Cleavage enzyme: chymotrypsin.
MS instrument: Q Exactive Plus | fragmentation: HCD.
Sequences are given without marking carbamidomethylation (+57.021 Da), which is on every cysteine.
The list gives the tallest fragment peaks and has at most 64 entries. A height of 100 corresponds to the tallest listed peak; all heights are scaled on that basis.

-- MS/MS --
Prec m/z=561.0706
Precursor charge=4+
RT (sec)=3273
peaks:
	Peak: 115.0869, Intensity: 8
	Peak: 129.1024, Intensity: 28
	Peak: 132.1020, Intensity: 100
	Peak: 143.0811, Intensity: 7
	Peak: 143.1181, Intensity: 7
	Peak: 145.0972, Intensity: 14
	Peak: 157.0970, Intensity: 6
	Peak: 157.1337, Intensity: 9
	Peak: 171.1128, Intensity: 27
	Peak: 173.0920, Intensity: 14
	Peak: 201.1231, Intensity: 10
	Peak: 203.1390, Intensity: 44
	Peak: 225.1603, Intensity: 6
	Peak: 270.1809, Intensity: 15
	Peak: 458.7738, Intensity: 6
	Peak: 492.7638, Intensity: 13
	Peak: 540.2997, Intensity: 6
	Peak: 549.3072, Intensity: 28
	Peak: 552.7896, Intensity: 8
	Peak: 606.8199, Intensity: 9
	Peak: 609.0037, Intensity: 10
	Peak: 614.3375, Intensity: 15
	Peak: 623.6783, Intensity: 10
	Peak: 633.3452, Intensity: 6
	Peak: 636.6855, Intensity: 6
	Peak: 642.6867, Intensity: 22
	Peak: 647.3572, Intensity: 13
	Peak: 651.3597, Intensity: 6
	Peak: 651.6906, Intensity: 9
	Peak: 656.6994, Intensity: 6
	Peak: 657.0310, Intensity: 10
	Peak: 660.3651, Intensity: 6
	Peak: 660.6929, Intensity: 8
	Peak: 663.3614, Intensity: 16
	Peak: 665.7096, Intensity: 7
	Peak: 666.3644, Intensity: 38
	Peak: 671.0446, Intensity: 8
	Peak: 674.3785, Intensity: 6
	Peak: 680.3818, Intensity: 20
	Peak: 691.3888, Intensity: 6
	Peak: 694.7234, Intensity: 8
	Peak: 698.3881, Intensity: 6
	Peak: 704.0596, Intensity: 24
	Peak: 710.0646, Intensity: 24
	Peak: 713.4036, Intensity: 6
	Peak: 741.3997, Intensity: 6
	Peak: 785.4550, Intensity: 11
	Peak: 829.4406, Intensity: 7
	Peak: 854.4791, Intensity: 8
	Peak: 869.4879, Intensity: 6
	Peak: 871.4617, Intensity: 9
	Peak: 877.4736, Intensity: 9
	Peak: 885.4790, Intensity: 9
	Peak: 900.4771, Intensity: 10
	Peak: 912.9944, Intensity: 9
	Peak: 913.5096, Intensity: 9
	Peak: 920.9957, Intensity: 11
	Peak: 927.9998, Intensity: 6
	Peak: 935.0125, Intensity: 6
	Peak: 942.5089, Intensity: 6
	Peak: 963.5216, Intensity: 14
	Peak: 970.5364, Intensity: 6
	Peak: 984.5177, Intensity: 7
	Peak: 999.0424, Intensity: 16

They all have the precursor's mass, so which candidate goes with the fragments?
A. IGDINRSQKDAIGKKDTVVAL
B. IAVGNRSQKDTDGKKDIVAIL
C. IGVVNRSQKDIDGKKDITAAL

C (IGVVNRSQKDIDGKKDITAAL). Count of matched b and y ions: 10 for A, 8 for B and 13 for C.

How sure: 99%
Peak annotations:
ion	m/z
internal-AA-CO	115.0869
internal-GV-CO	129.1024
y1	132.1020
internal-AA	143.0811
a2	143.1181
internal-TA-CO	145.0972
internal-GV	157.0970
b2	171.1128
internal-TA	173.0920
y2	203.1390
b3	270.1809
y9^2+	458.7738
b10-H2O^2+	540.2997
b10^2+	549.3072
b18^3+	656.6994
b18^3+ M+1	657.0310
b12^2+	663.3614
b19^3+	680.3818
b20^3+	704.0596
y20^3+	710.0646
b8	854.4791
b16^2+	877.4736
y17-H2O^2+	927.9998